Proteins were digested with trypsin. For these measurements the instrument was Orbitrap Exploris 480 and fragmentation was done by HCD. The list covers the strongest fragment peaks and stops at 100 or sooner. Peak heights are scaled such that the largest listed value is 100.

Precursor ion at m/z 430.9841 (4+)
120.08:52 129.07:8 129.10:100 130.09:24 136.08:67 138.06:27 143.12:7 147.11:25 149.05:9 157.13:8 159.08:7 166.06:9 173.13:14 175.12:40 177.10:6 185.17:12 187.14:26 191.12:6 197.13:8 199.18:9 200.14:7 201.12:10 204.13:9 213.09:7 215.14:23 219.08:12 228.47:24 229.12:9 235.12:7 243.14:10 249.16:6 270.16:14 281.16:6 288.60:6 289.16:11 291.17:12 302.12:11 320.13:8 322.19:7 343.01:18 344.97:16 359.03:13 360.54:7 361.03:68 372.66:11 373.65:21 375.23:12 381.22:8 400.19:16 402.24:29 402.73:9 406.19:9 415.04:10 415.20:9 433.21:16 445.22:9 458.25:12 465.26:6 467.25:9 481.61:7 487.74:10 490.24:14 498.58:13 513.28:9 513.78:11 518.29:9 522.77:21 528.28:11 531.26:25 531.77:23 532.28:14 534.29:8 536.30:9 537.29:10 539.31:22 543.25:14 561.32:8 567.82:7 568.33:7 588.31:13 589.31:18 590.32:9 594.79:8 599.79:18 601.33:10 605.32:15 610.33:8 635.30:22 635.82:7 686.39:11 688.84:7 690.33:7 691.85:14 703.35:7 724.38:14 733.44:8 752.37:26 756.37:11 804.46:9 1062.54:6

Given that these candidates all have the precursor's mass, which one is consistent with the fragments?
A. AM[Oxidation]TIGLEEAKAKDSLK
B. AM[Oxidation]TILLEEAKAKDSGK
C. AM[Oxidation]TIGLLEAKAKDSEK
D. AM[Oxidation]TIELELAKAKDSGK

Choose B, AM[Oxidation]TILLEEAKAKDSGK. b and y ions that find a matching peak: 5 for A, 15 for B, 5 for C and 11 for D.

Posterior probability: 0.99
Assignments: y1+ (147.11); y2+ (204.13); y3+ (291.17); y4+ (406.19); y5+ (534.29); y6+ (605.32); y8+ (804.46); y8++ (402.73); y9++ (467.25); y10+ (1062.54); y10++ (531.77); y11++ (588.31); b2+ (219.08); b3+ (320.13); b4+ (433.21); y1-H2O+ (129.10); y1-NH3+ (130.09); y9-H2O++ (458.25); y10-H2O++ (522.77); b3-H2O+ (302.12); b4-H2O+ (415.20); b5-H2O+ (528.28)